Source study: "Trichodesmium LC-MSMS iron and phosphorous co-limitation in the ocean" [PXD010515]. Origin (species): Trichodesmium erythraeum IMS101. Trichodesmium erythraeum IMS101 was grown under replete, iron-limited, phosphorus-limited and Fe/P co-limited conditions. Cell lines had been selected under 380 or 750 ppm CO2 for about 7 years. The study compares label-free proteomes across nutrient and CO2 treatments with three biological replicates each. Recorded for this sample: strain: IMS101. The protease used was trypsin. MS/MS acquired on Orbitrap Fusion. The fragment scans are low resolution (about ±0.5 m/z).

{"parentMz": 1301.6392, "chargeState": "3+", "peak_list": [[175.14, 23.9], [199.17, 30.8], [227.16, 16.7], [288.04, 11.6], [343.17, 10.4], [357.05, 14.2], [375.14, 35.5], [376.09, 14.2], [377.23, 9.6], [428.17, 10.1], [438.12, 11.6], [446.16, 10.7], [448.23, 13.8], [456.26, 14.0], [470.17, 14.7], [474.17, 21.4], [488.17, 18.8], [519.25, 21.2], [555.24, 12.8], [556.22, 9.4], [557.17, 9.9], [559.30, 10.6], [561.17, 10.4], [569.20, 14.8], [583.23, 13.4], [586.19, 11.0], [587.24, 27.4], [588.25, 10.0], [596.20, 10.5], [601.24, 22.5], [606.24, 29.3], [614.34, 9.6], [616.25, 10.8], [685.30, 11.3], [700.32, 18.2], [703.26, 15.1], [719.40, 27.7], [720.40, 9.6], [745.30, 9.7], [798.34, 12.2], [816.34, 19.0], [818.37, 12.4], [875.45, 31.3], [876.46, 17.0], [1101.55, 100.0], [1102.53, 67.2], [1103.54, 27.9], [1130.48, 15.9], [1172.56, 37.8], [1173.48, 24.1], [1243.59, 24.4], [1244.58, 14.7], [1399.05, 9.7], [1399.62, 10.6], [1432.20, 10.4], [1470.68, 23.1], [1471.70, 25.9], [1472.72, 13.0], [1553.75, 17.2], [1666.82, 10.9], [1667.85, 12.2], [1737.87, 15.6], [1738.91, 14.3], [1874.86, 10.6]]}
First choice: LISDGDVSAAISC(+57.02)AFAGTN(+0.98)IHALM(+15.99)GIGAAPEGVISAAAMR (possible, 60%) / something else (possible, 40%)
What each peak is: 175.14 -> y1, 448.23 -> y4, 519.25 -> y5, 606.24 -> y6, 719.40 -> y7, 818.37 -> y8, 875.45 -> y9, 438.12 -> y9^2+, 1101.55 -> y11, 1172.56 -> y12, 1243.59 -> y13, 1470.68 -> y16, 1737.87 -> y36^2+, 227.16 -> b2, 601.24 -> b6, 700.32 -> b7, 288.04 -> y2-H2O, 583.23 -> b6-H2O, 199.17 -> a2, 720.40 -> y7 M+1, 876.46 -> y9 M+1, 1102.53 -> y11 M+1, 1173.48 -> y12 M+1, 1244.58 -> y13 M+1, 1471.70 -> y16 M+1